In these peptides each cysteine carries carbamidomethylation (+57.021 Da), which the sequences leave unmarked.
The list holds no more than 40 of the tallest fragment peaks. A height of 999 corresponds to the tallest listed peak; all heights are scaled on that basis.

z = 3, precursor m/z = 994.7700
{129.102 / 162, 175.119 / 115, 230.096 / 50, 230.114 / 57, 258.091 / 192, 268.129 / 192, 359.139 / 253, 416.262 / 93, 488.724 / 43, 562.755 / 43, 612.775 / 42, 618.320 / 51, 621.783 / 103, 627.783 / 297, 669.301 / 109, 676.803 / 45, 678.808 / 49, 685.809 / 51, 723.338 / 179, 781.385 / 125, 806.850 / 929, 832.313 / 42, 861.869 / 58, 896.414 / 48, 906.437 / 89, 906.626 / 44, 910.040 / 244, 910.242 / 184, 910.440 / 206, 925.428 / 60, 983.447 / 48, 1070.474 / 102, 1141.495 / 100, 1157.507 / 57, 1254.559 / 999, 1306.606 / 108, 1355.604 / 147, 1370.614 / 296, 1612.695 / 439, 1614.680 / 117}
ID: M[+15.9949]KSSSSVTTSETQPCTPSSSDYSDLQR 0.99
PTMs: oxidation on M1
Molecular formula: C118H192N34O52S2
Monoisotopic mass: 2981.2866 Da
Mass error: +0.5 ppm
Explained intensity: 78%
Bond coverage: 15 of 26
Taxon: Homo sapiens
Measured neutral mass: 2981.288 Da
Interpreted peaks:
y(1): 175.119
internal PC-28: 230.096
internal TQ: 230.114
internal PC: 258.091
internal PCT: 359.139
y(3): 416.262
b(12)-18^2: 612.775
y(5): 618.320
b(12)^2: 621.783
y(11)^2: 627.783
y(12)-18^2: 669.301
b(13)-18^2: 676.803
b(13)^2: 685.809
b(7): 723.338
y(6): 781.385
y(14)^2: 806.850
y(15)-18^2: 861.869
y(7): 896.414
b(9): 925.428
y(8): 983.447
y(9): 1070.474
b(11): 1141.495
y(10): 1157.507
y(11): 1254.559
b(13)-64: 1306.606
y(12): 1355.604
b(13): 1370.614
y(14): 1612.695

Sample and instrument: Organism of origin: Homo sapiens. Experimental condition: strain: K562; material: cytoplasmic fraction; extract: total protein; method: nanoLC-MS/MS Q Exactive Plus, data-dependent; fraction: unfractionated. The digest was prepared with trypsin. Fragmentation was done with HCD.